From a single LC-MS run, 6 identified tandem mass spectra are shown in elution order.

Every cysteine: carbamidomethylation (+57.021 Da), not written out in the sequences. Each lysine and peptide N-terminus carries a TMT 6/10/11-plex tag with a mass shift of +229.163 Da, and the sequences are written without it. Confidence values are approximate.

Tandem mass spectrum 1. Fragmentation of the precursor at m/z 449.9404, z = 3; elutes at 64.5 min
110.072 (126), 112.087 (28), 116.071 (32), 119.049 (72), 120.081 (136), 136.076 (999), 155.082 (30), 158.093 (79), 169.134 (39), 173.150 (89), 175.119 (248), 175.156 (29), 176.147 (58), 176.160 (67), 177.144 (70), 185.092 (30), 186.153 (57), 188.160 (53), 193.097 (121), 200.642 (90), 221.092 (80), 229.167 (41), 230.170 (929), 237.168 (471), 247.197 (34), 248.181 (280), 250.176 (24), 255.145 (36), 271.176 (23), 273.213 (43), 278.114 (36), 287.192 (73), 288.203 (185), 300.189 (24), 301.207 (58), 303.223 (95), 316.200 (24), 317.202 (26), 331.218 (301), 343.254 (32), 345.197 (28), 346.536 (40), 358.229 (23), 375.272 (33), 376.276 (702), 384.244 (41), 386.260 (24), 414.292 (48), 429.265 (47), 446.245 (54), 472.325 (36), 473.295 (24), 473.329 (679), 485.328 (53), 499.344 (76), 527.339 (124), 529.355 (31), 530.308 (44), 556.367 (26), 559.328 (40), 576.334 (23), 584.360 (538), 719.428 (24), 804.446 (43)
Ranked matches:
1. TPVGYGAPK (prob. 99%)
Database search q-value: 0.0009
Taxon: Emiliania huxleyi
Precursor neutral mass: 1346.799 Da
Fragment annotation:
110.072 126 n/a
112.087 28 n/a
116.071 32 n/a
119.049 72 n/a
120.081 136 n/a
136.076 999 immonium Y
155.082 30 n/a
158.093 79 n/a
169.134 39 n/a
173.150 89 n/a
175.119 248 n/a
175.156 29 n/a
176.147 58 n/a
176.160 67 n/a
177.144 70 n/a
185.092 30 n/a
186.153 57 n/a
188.160 53 n/a
193.097 121 internal-GY-CO
200.642 90 n/a
221.092 80 internal-GY
229.167 41 n/a
230.170 929 tag ion
237.168 471 y2^2
247.197 34 n/a
248.181 280 n/a
250.176 24 n/a
255.145 36 n/a
271.176 23 n/a
273.213 43 n/a
278.114 36 internal-GYG
287.192 73 n/a
288.203 185 n/a
300.189 24 n/a
301.207 58 n/a
303.223 95 a1
316.200 24 n/a
317.202 26 n/a
331.218 301 b1
343.254 32 n/a
345.197 28 n/a
346.536 40 n/a
358.229 23 n/a
375.272 33 n/a
376.276 702 y1
384.244 41 n/a
386.260 24 n/a
414.292 48 n/a
429.265 47 n/a
446.245 54 n/a
472.325 36 n/a
473.295 24 n/a
473.329 679 y2
485.328 53 n/a
499.344 76 a3
527.339 124 b3
529.355 31 n/a
530.308 44 n/a
556.367 26 a4
559.328 40 n/a
576.334 23 n/a
584.360 538 b4
719.428 24 n/a
804.446 43 b6

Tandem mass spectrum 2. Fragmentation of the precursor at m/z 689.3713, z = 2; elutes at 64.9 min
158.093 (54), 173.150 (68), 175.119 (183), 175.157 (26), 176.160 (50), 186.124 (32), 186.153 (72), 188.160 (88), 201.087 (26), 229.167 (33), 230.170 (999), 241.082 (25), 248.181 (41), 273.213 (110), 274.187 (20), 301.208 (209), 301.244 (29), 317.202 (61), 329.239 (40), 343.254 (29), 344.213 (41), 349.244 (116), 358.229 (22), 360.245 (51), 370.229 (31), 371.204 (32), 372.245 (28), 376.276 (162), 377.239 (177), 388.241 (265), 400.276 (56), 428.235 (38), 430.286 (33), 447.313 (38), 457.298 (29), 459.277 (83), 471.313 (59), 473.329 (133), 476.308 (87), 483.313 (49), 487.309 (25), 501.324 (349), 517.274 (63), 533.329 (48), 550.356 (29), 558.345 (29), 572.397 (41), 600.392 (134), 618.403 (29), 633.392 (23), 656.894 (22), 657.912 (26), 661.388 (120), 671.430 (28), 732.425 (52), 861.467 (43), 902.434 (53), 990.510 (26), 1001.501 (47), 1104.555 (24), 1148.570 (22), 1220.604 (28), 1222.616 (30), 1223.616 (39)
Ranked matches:
1. FVGQAEENVR (prob. 99%)
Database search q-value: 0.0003
Precursor neutral mass: 1376.728 Da
Fragment annotation:
158.093 54 y1-NH3
173.150 68 n/a
175.119 183 y1
175.157 26 n/a
176.160 50 n/a
186.124 32 n/a
186.153 72 n/a
188.160 88 n/a
201.087 26 n/a
229.167 33 n/a
230.170 999 tag ion
241.082 25 n/a
248.181 41 n/a
273.213 110 n/a
274.187 20 y2
301.208 209 n/a
301.244 29 n/a
317.202 61 n/a
329.239 40 n/a
343.254 29 n/a
344.213 41 n/a
349.244 116 a1
358.229 22 n/a
360.245 51 n/a
370.229 31 n/a
371.204 32 y3-NH3
372.245 28 n/a
376.276 162 n/a
377.239 177 b1
388.241 265 n/a
400.276 56 n/a
428.235 38 n/a
430.286 33 n/a
447.313 38 n/a
457.298 29 n/a
459.277 83 n/a
471.313 59 n/a
473.329 133 n/a
476.308 87 b2
483.313 49 n/a
487.309 25 n/a
501.324 349 n/a
517.274 63 y4
533.329 48 b3
550.356 29 n/a
558.345 29 n/a
572.397 41 n/a
600.392 134 n/a
618.403 29 n/a
633.392 23 a4
656.894 22 n/a
657.912 26 n/a
661.388 120 b4
671.430 28 n/a
732.425 52 b5
861.467 43 b6
902.434 53 y8
990.510 26 b7
1001.501 47 y9
1104.555 24 b8
1148.570 22 n/a
1220.604 28 n/a
1222.616 30 n/a
1223.616 39 n/a

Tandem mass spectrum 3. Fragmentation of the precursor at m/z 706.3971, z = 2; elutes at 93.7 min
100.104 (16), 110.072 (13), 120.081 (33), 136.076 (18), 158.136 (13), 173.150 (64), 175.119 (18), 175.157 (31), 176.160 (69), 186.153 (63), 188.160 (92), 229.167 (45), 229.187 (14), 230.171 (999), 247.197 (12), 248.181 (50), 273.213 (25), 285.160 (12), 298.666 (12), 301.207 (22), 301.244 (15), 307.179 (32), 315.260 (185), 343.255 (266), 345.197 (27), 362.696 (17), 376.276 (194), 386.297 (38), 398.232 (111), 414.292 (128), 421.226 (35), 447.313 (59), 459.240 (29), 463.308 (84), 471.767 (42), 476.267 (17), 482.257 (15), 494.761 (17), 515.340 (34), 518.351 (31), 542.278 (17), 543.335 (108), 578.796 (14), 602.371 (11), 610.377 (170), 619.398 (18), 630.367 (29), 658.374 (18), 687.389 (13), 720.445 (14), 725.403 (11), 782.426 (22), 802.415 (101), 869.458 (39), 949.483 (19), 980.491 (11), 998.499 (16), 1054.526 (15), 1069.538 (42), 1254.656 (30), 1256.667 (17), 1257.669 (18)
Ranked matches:
1. LAESGDFSK (prob. 99%)
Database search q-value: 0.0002
Precursor neutral mass: 1410.780 Da
Fragment annotation:
100.104 16 n/a
110.072 13 n/a
120.081 33 immonium F
136.076 18 n/a
158.136 13 n/a
173.150 64 n/a
175.119 18 n/a
175.157 31 n/a
176.160 69 n/a
186.153 63 n/a
188.160 92 n/a
229.167 45 n/a
229.187 14 n/a
230.171 999 tag ion
247.197 12 n/a
248.181 50 n/a
273.213 25 n/a
285.160 12 n/a
298.666 12 n/a
301.207 22 n/a
301.244 15 n/a
307.179 32 n/a
315.260 185 a1
343.255 266 b1
345.197 27 n/a
362.696 17 n/a
376.276 194 y1
386.297 38 a2
398.232 111 n/a
414.292 128 b2
421.226 35 n/a
447.313 59 n/a
459.240 29 n/a
463.308 84 y2
471.767 42 n/a
476.267 17 n/a
482.257 15 n/a
494.761 17 n/a
515.340 34 a3
518.351 31 n/a
542.278 17 n/a
543.335 108 b3
578.796 14 n/a
602.371 11 a4
610.377 170 y3
619.398 18 n/a
630.367 29 b4
658.374 18 n/a
687.389 13 b5
720.445 14 n/a
725.403 11 y4
782.426 22 y5
802.415 101 b6
869.458 39 y6
949.483 19 b7
980.491 11 y7-H2O
998.499 16 y7
1054.526 15 n/a
1069.538 42 y8
1254.656 30 n/a
1256.667 17 n/a
1257.669 18 n/a

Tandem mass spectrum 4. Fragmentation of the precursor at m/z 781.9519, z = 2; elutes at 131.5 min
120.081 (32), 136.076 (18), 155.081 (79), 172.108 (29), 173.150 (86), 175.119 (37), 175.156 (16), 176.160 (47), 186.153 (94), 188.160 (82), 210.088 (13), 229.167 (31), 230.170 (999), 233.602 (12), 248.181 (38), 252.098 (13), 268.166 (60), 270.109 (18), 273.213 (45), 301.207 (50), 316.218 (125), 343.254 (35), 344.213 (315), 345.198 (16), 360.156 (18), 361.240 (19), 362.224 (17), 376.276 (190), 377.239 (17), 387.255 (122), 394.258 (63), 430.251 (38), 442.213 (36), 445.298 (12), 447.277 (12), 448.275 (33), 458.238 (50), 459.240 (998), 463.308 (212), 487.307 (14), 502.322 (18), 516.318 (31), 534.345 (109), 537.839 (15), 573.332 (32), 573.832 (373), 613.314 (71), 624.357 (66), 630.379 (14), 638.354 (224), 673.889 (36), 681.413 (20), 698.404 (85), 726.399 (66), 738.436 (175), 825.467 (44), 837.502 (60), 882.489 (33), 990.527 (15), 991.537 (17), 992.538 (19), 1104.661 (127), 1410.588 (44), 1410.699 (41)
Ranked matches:
1. NDPGLVGFASK (prob. 99%)
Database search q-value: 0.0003
Precursor neutral mass: 1561.889 Da
Fragment annotation:
120.081 32 immonium F
136.076 18 n/a
155.081 79 internal-PG
172.108 29 n/a
173.150 86 n/a
175.119 37 n/a
175.156 16 n/a
176.160 47 n/a
186.153 94 n/a
188.160 82 n/a
210.088 13 n/a
229.167 31 n/a
230.170 999 tag ion
233.602 12 n/a
248.181 38 n/a
252.098 13 n/a
268.166 60 internal-PGL
270.109 18 internal-DPG
273.213 45 n/a
301.207 50 n/a
316.218 125 a1
343.254 35 n/a
344.213 315 b1
345.198 16 n/a
360.156 18 n/a
361.240 19 n/a
362.224 17 n/a
376.276 190 y1
377.239 17 n/a
387.255 122 n/a
394.258 63 n/a
430.251 38 n/a
442.213 36 b2-NH3
445.298 12 y2-H2O
447.277 12 n/a
448.275 33 n/a
458.238 50 n/a
459.240 998 b2
463.308 212 y2
487.307 14 n/a
502.322 18 n/a
516.318 31 n/a
534.345 109 y3
537.839 15 n/a
573.332 32 n/a
573.832 373 n/a
613.314 71 b4
624.357 66 n/a
630.379 14 n/a
638.354 224 n/a
673.889 36 n/a
681.413 20 y4
698.404 85 a5
726.399 66 b5
738.436 175 y5
825.467 44 b6
837.502 60 y6
882.489 33 b7
990.527 15 n/a
991.537 17 n/a
992.538 19 n/a
1104.661 127 y9
1410.588 44 n/a
1410.699 41 n/a

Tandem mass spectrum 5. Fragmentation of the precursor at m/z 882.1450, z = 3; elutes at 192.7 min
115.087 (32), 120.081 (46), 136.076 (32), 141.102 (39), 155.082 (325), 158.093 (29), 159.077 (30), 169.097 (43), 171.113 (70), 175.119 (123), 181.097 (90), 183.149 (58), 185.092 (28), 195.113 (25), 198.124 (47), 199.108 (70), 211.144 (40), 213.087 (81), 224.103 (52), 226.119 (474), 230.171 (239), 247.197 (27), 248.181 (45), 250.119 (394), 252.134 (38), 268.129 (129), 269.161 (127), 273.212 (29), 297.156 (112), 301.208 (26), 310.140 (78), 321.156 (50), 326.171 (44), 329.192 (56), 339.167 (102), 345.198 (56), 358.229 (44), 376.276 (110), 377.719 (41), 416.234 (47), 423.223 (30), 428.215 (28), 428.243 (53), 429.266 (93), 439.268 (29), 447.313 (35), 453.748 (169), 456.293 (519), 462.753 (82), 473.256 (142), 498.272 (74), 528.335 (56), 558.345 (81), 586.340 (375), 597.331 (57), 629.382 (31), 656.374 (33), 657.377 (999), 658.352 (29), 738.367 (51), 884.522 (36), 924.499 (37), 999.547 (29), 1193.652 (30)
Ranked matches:
1. DAGIAPTSAAAPGAAPPDLLSDPLAR (prob. 90%)
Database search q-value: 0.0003
Precursor neutral mass: 2643.413 Da
Fragment annotation:
115.087 32 n/a
120.081 46 n/a
136.076 32 n/a
141.102 39 n/a
155.082 325 n/a
158.093 29 y1-NH3
159.077 30 n/a
169.097 43 n/a
171.113 70 n/a
175.119 123 y1
181.097 90 n/a
183.149 58 n/a
185.092 28 n/a
195.113 25 n/a
198.124 47 n/a
199.108 70 n/a
211.144 40 n/a
213.087 81 n/a
224.103 52 n/a
226.119 474 internal-APG
230.171 239 tag ion
247.197 27 n/a
248.181 45 n/a
250.119 394 n/a
252.134 38 n/a
268.129 129 n/a
269.161 127 n/a
273.212 29 n/a
297.156 112 internal-AAPG
301.208 26 n/a
310.140 78 internal-PPD
321.156 50 n/a
326.171 44 internal-PDL
329.192 56 n/a
339.167 102 n/a
345.198 56 b1
358.229 44 n/a
376.276 110 n/a
377.719 41 n/a
416.234 47 b2
423.223 30 internal-PPDL
428.215 28 internal-PTSAA
428.243 53 n/a
429.266 93 n/a
439.268 29 y4-NH3
447.313 35 n/a
453.748 169 n/a
456.293 519 y4
462.753 82 n/a
473.256 142 b3
498.272 74 n/a
528.335 56 n/a
558.345 81 a4
586.340 375 b4
597.331 57 y11^2
629.382 31 a5
656.374 33 n/a
657.377 999 b5
658.352 29 y6
738.367 51 n/a
884.522 36 y8
924.499 37 b8-H2O
999.547 29 y9
1193.652 30 y11

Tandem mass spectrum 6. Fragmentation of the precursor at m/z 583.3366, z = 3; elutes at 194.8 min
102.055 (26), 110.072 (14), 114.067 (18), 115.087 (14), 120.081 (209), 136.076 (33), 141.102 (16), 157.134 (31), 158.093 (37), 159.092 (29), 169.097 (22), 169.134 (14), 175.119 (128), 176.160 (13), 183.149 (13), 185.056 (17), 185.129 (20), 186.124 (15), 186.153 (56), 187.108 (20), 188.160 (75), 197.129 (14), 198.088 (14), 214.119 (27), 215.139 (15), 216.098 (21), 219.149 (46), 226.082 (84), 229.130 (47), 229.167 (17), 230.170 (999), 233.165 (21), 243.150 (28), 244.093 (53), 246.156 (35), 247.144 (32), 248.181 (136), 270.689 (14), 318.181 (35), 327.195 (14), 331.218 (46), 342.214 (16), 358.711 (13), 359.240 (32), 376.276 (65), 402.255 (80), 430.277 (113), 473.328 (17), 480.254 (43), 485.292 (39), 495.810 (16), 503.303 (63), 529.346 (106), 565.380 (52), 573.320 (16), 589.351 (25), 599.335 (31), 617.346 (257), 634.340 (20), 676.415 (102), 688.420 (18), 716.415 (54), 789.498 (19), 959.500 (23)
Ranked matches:
1. TATNVNELFVAIAR (prob. 99%)
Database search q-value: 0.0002
Taxon: Emiliania huxleyi
Precursor neutral mass: 1746.988 Da
Fragment annotation:
102.055 26 immonium E
110.072 14 n/a
114.067 18 n/a
115.087 14 n/a
120.081 209 immonium F
136.076 33 n/a
141.102 16 n/a
157.134 31 n/a
158.093 37 y1-NH3
159.092 29 n/a
169.097 22 n/a
169.134 14 n/a
175.119 128 y1
176.160 13 n/a
183.149 13 n/a
185.056 17 n/a
185.129 20 n/a
186.124 15 n/a
186.153 56 n/a
187.108 20 n/a
188.160 75 n/a
197.129 14 n/a
198.088 14 n/a
214.119 27 n/a
215.139 15 n/a
216.098 21 n/a
219.149 46 n/a
226.082 84 n/a
229.130 47 y2-NH3
229.167 17 n/a
230.170 999 tag ion
233.165 21 n/a
243.150 28 n/a
244.093 53 n/a
246.156 35 y2
247.144 32 n/a
248.181 136 n/a
270.689 14 n/a
318.181 35 internal-FVA
327.195 14 n/a
331.218 46 b1
342.214 16 y3-NH3
358.711 13 n/a
359.240 32 y3
376.276 65 n/a
402.255 80 b2
430.277 113 y4
473.328 17 n/a
480.254 43 n/a
485.292 39 b3-H2O
495.810 16 n/a
503.303 63 b3
529.346 106 y5
565.380 52 n/a
573.320 16 n/a
589.351 25 a4
599.335 31 b4-H2O
617.346 257 b4
634.340 20 n/a
676.415 102 y6
688.420 18 a5
716.415 54 b5
789.498 19 y7
959.500 23 b7

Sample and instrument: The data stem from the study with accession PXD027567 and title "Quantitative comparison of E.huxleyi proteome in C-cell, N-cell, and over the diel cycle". The origin of the sample is Emiliania huxleyi. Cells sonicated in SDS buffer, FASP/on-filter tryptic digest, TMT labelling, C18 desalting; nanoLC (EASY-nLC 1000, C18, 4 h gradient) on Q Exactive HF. Enzyme used for proteolysis: trypsin. Instrument: Q Exactive HF (fragmentation by HCD).